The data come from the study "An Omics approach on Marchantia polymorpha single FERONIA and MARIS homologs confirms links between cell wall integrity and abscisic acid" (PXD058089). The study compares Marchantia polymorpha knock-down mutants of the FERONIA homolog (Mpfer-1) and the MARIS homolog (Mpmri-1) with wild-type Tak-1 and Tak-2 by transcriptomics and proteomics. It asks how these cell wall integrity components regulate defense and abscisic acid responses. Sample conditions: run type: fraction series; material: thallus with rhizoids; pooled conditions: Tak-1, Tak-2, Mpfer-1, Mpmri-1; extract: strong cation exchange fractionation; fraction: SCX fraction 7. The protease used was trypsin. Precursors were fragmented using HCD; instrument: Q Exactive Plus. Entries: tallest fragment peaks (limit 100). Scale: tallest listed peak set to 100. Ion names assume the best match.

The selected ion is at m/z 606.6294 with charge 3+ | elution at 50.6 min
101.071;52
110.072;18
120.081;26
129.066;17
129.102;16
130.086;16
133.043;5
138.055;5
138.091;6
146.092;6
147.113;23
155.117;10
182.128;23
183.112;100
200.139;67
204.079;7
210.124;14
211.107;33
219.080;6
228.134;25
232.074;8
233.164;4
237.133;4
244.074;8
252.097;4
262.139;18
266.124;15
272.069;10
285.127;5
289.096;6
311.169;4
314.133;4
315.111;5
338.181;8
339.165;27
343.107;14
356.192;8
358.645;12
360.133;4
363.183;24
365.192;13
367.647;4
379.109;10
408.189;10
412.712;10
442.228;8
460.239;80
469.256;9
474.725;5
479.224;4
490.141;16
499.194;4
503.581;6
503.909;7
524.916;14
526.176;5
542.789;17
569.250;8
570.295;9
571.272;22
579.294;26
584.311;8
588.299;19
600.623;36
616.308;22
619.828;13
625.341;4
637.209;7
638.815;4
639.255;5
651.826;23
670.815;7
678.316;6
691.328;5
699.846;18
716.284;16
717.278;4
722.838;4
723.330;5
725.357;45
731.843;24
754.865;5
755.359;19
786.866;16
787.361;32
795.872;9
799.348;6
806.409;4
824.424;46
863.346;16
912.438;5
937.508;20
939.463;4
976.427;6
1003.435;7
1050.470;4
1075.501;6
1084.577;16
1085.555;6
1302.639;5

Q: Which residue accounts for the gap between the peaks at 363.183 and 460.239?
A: With a residue mass of 97.053, proline (P) matches the gap of 97.056.

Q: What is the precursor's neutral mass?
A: 1816.866 Da, from (m/z − 1.00728) × 3.

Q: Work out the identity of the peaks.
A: 147.11 -> y1, 262.14 -> y2, 363.18 -> y3, 460.24 -> y4, 588.30 -> y5, 725.36 -> y6, 824.42 -> y7, 412.71 -> y7²⁺, 937.51 -> y8, 469.26 -> y8²⁺, 1084.58 -> y9, 542.79 -> y9²⁺, 616.31 -> y10²⁺, 1302.64 -> y11, 651.83 -> y11²⁺, 731.84 -> y12²⁺, 795.87 -> y13²⁺, 228.13 -> b2, 356.19 -> b3, 129.10 -> y1-H2O, 130.09 -> y1-NH3, 442.23 -> y4-H2O, 571.27 -> y5-NH3, 806.41 -> y7-H2O, 584.31 -> y10-CH4SO²⁺, 619.83 -> y11-CH4SO²⁺, 699.85 -> y12-CH4SO²⁺, 722.84 -> y12-H2O²⁺, 723.33 -> y12-NH3²⁺, 786.87 -> y13-H2O²⁺, 787.36 -> y13-NH3²⁺, 210.12 -> b2-H2O, 211.11 -> b2-NH3, 338.18 -> b3-H2O, 339.17 -> b3-NH3, 499.19 -> b4-NH3, 569.25 -> b5-H2O, 716.28 -> b6-H2O, 863.35 -> b7-H2O, 976.43 -> b8-H2O, 1075.50 -> b9-H2O, 670.82 -> b11-H2O²⁺, 101.07 -> a1, 200.14 -> a2, 600.62 -> precursor-H2O³⁺, 204.08 -> C[Carbamidomethyl]A-CO internal, 219.08 -> AM[Oxidation] internal, 232.07 -> C[Carbamidomethyl]A internal, 237.13 -> VH internal, 266.12 -> HQ internal, 289.10 -> QC[Carbamidomethyl] internal, 314.13 -> PTD internal, 360.13 -> QC[Carbamidomethyl]A internal, 365.19 -> VHQ internal, 379.11 -> C[Carbamidomethyl]AM[Oxidation] internal, 526.18 -> C[Carbamidomethyl]AM[Oxidation]F internal, 110.07 -> imm(H), 120.08 -> imm(F), 133.04 -> imm(C(cam))

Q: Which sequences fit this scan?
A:
- QVQC[Carbamidomethyl]AM[Oxidation]FIVHQPTDK | high

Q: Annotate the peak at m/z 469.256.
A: Identity of m/z 469.256: y8²⁺ - the last 8 residues (IVHQPTDK), charge 2+.

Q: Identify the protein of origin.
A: Ribulose bisphosphate carboxylase small subunit, chloroplastic (RBCS, A0A176WD83), residues 168 to 182.